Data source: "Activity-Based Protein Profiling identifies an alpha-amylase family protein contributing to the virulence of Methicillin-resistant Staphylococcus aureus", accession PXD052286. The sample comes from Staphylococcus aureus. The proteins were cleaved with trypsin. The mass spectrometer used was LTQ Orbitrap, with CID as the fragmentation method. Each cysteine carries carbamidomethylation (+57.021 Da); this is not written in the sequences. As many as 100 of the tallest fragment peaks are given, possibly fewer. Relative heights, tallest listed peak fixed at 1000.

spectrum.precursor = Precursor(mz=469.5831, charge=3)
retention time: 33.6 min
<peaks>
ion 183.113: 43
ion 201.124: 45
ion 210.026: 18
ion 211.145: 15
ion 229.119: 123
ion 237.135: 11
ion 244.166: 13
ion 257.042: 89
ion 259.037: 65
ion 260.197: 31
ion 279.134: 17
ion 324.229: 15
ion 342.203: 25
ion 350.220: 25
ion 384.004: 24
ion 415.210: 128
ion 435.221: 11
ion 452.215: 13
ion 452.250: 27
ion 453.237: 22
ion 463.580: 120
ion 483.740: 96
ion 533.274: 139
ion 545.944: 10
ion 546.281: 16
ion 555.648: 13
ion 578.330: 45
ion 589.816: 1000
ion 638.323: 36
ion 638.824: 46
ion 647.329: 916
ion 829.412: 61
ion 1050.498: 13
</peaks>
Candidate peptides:
  IDLVHPDELMPK, secure
PTMs: none | Chemical formula: C63H103N15O19S | Mass error: -0.0 ppm | Intensity explained: 86% | Bonds covered: 6 of 11 | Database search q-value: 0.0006
Marked peaks:
* 244.166 = y2
* 829.412 = y7
* 415.210 = y7++
* 483.740 = y8++
* 533.274 = y9++
* 589.816 = y10++
* 647.329 = y11++
* 229.119 = b2
* 342.203 = b3
* 578.330 = b5
* 638.323 = y11-H2O++
* 201.124 = a2
* 463.580 = parent-H2O+++
* 237.135 = int. VH
* 350.220 = int. LVH
* 638.824 = y11-H2O++ 13C